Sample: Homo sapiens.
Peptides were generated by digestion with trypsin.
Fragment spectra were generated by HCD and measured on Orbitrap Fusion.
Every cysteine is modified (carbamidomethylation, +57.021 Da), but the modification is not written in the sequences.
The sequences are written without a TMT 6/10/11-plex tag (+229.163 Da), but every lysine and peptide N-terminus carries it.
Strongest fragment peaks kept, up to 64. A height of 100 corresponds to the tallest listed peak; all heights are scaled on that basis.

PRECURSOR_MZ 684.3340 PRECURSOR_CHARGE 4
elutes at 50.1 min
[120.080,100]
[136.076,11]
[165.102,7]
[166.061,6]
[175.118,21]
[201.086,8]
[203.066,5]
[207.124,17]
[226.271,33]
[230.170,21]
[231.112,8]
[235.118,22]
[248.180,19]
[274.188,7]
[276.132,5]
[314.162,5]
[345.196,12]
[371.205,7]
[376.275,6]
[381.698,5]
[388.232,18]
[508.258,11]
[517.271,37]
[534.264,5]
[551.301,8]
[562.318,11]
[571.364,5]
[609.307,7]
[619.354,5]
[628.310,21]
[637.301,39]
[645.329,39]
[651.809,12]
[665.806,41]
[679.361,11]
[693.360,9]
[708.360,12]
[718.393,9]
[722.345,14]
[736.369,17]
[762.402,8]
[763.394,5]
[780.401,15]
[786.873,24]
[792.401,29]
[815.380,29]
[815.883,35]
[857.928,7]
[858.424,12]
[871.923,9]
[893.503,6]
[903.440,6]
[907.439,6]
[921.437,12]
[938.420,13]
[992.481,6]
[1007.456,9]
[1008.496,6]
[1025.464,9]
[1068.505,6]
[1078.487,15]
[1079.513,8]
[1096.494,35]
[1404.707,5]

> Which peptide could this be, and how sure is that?
DYEVSDSAPHLEGLAEFQENVR
Confidence: 99%
Also possible: none found

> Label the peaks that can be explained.
120.080 -> immonium F, 665.806 -> b10++, 637.301 -> b3, 645.329 -> y5, 517.271 -> y4, 1096.494 -> b8, 815.883 -> b13++ iso1, 815.380 -> b13++, 792.401 -> y6, 786.873 -> b12++, 235.118 -> int. PH, 230.170 -> intact tag, 175.118 -> y1, 388.232 -> y3, 736.369 -> b4, 207.124 -> int. PH-CO, 1078.487 -> b8-H2O, 722.345 -> b11++, 938.420 -> b6, 345.196 -> b1, 921.437 -> y7, 508.258 -> b2, 136.076 -> immonium Y, 1007.456 -> b7-H2O, 871.923 -> b14++, 1025.464 -> b7, 201.086 -> int. AE, 274.188 -> y2, 609.307 -> a3, 371.205 -> y3-NH3, 1068.505 -> a8, 907.439 -> b15++, 992.481 -> y8, 203.066 -> int. SD, 276.132 -> int. FQ, 314.162 -> y5-H2O++, 1404.707 -> y12, 534.264 -> int. PHLEG